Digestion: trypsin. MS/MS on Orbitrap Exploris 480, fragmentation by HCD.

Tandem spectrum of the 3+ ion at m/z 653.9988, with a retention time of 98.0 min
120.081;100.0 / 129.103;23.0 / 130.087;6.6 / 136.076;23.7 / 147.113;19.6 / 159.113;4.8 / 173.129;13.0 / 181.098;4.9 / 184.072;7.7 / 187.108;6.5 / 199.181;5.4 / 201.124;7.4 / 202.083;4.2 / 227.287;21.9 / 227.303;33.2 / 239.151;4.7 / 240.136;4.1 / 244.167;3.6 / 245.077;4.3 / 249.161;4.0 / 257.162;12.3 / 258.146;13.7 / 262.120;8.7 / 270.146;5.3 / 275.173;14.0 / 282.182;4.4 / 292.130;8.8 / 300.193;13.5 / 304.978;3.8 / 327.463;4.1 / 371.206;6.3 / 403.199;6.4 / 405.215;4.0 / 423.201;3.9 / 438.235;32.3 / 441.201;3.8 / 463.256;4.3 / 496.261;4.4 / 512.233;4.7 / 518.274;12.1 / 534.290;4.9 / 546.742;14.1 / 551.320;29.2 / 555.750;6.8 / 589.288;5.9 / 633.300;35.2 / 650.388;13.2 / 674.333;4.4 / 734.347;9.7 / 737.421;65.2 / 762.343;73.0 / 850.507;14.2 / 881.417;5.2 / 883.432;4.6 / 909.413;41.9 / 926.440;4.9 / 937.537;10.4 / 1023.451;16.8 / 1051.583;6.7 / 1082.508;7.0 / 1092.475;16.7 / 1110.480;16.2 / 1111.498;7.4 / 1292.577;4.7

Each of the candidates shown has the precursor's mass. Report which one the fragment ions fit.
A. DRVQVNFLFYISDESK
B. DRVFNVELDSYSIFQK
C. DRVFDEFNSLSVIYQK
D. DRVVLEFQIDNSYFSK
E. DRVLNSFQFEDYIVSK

C
Matches (b and y ions) = 2 for A, 4 for B, 18 for C, 2 for D and 2 for E.

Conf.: firm, 99%
Interpreted peaks: 120.081 -> immonium F | 762.343 -> b(6) | 737.421 -> y(6) | 909.413 -> b(7) | 633.300 -> b(5) | 438.235 -> y(3) | 551.320 -> y(4) | 136.076 -> immonium Y | 129.103 -> y(1)-H2O | 147.113 -> y(1) | 1023.451 -> b(8) | 1092.475 -> b(9)-H2O | 1110.480 -> b(9) | 850.507 -> y(7) | 546.742 -> b(9)-H2O++ | 275.173 -> y(2) | 258.146 -> y(2)-NH3 | 300.193 -> int. LSV | 650.388 -> y(5) | 173.129 -> int. SL-CO | 257.162 -> y(2)-H2O | 518.274 -> b(4) | 937.537 -> y(8) | 734.347 -> a(6) | 292.130 -> int. YQ | 262.120 -> int. FN | 184.072 -> int. NS-H2O | 201.124 -> int. SL | 555.750 -> b(9)++ | 1051.583 -> y(9) | 130.087 -> y(1)-NH3 | 187.108 -> int. SV | 371.206 -> b(3) | 881.417 -> a(7) | 534.290 -> y(4)-NH3 | 159.113 -> int. SV-CO | 512.233 -> b(8)++ | 282.182 -> int. LSV-H2O | 463.256 -> int. SVIY | 245.077 -> int. DE | 202.083 -> int. NS | 405.215 -> int. IYQ